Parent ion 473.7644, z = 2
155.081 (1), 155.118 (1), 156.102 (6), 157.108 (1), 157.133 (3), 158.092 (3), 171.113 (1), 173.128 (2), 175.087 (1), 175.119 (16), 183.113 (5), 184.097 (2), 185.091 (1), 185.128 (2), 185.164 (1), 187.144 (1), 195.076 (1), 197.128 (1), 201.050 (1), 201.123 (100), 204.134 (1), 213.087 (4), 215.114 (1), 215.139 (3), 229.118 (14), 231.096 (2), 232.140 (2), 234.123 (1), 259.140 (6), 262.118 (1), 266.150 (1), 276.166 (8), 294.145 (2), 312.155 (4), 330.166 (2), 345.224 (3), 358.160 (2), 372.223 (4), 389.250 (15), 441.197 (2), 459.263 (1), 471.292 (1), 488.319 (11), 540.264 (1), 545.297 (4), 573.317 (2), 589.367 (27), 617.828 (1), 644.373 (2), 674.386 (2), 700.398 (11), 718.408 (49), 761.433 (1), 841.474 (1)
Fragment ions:
y1+ +R 175.119
y2+ +T 276.166
y3+ +L 389.250
y4+ +V 488.319
y5+ +T 589.367
y6+ +E 718.408
b2+ +DI 229.118
b3+ +E 358.160
y1-H2O+ 157.108
y1-NH3+ 158.092
y2-NH3+ 259.140
y3-NH3+ 372.223
y4-NH3+ 471.292
y6-H2O+ 700.398
b4-H2O+ 441.197
b5-H2O+ 540.264
a2+ 201.123
a3+ 330.166
int(LT-CO) 187.144
int(LT-H2O) 197.128
int(ET-H2O) 213.087
int(LT) 215.139
int(ET) 231.096
Call: DIETVLTR
Estimated confidence: near certain, 99%
Formula: C40H71N11O15; Calculated monoisotopic mass: 945.5131 Da; Mass error: +1.2 ppm; Bonds covered: 6 of 7; Protein match: Manganese ABC transporter, permease protein (sitC, Q5LN48); Protein positions: 376-383; Taxon: Ruegeria pomeroyi; Order not shown by the fragments: D1-I2

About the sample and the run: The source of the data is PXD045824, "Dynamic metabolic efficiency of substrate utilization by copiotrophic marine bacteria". Species listed for the study: Alteromonas macleodii and Ruegeria pomeroyi DSS-3. Sample details: strain: DSS-3; material: cells; medium: glucose + acetate. Cleaved with trypsin. Instrument: Orbitrap Fusion.